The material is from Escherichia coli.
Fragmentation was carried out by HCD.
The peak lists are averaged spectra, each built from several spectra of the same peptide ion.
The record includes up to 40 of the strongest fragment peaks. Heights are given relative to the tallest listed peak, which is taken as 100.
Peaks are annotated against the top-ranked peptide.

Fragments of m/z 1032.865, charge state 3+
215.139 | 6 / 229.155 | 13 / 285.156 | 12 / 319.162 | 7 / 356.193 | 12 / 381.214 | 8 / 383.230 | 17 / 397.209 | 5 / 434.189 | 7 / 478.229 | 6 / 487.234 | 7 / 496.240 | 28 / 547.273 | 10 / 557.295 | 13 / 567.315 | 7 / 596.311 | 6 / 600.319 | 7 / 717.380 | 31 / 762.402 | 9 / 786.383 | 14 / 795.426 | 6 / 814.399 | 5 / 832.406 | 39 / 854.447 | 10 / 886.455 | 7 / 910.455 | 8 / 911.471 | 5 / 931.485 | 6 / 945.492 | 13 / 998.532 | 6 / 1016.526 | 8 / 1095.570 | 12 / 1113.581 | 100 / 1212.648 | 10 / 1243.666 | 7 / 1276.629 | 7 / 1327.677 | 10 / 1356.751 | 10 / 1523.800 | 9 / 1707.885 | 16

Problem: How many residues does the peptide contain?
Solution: Peptide length = 30 residues.

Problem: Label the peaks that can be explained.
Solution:
mz,ion
319.162,y(3)
434.189,y(4)
547.273,y(5)
717.380,y(7)
832.406,y(8)
945.492,y(9)
1016.526,y(10)
557.295,y(11)^2
1212.648,y(12)
1327.677,y(13)
1523.800,y(15)
762.402,y(15)^2
1707.885,y(17)
854.447,y(17)^2
285.156,b(3)
356.193,b(4)
487.234,b(5)
600.319,b(6)
786.383,b(8)
998.532,b(10)
1276.629,b(12)
814.399,y(8)-H2O
381.214,internal PSPV
397.209,internal PAIN(deam)
496.240,internal PSPVD
567.315,internal PAIN(deam)GI

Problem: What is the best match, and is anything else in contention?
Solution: GVQAMLDAVIDYLPSPVDVPAIN(deam)GILDDGK [confident]

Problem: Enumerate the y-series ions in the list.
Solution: y3, y4, y5, y7, y8, y9, y10, y11, y12, y13, y15 and y17.

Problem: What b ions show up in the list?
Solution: b3, b4, b5, b6, b8, b10 and b12.